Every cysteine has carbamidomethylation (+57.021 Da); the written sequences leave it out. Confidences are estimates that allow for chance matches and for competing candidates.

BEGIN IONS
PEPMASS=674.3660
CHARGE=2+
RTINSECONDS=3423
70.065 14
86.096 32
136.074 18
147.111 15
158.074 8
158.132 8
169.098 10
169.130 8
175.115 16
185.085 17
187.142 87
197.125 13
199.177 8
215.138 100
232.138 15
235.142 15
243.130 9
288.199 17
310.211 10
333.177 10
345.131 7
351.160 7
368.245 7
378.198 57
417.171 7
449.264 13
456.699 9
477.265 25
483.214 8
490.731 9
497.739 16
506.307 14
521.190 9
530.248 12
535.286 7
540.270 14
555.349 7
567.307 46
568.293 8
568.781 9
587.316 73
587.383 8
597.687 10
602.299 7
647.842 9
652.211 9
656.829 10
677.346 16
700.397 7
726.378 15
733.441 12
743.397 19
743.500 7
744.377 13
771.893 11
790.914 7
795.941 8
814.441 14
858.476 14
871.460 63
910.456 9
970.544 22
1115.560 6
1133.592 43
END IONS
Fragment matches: 288.20 y2, 587.32 y5, 700.40 y6, 814.44 y7, 871.46 y8, 970.54 y9, 1133.59 y10, 567.31 y10^2, 215.14 b2, 378.20 b3, 477.27 b4, 858.48 b8, 197.13 b2-H2O, 743.40 b7-H2O, 187.14 a2, 70.07 imm P, 86.10 imm L/I, 136.07 imm Y
Shortlist: {"TIYVGNLPSDIR": "99%"}
PTMs: none; Formula: C60H98N16O19; Monoisotopic mass: 1346.7194 Da; Matched intensity: 58%; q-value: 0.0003; Protein: Serine/arginine-rich splicing factor 1 (L484_003257, W9RYT8); Residues: 8-19; Residues the ladder does not order: T1-I2, S9-D10, I11-R12

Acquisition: In terms of species, the sample is from Morus alba. Recorded for this sample: material: suspension culture cells; extract: total protein, phenol extraction, tryptic digest. The digestion used trypsin. Acquisition: CID on 6550 iFunnel Q-TOF LC/MS.